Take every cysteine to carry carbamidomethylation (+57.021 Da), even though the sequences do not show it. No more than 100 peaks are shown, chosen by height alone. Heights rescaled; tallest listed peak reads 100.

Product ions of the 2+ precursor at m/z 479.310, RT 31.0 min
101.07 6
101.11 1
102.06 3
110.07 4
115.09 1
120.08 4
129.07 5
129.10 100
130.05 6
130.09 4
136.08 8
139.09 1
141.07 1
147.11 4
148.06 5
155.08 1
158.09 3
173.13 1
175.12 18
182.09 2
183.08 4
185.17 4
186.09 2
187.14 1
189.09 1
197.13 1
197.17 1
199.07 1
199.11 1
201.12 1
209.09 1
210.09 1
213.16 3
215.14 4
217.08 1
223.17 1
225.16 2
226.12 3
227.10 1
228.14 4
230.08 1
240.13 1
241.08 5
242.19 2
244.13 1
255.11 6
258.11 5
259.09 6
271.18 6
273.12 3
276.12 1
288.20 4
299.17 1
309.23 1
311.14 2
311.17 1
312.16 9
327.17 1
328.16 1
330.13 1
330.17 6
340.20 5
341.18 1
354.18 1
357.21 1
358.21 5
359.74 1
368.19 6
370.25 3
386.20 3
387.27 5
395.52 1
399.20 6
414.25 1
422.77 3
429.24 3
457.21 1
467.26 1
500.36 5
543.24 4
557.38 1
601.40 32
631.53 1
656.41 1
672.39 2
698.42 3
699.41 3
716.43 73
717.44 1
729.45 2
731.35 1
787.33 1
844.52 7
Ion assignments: y(1) +R = 175.12, y(2) +L = 288.20, y(3) +V = 387.27, y(4) +I = 500.36, y(5) +T = 601.40, y(6) +D = 716.43, y(7) +K = 844.52, y(7)++ = 422.77, b(2) +LK = 242.19, b(3) +D = 357.21, y(1)-NH3 = 158.09, y(2)-NH3 = 271.18, y(3)-NH3 = 370.25, y(6)-H2O = 698.42, y(7)-NH3++ = 414.25, b(2)-NH3 = 225.16, internal DTI-H2O = 312.16, internal DTI = 330.17, internal DTIV = 429.24, imm. K = 101.11, y(6) iso1 = 717.44
Shortlist:
  LKDTIVLR, 95%
Modifications: none; Formula: C43H80N12O12; Monoisotopic mass: 956.6019 Da; Order not shown by the fragments: none

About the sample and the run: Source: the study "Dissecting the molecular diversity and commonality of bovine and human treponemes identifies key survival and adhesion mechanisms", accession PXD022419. The sample: material: cell pellet. Proteins were subjected to digestion with trypsin. Instrument used: Q Exactive.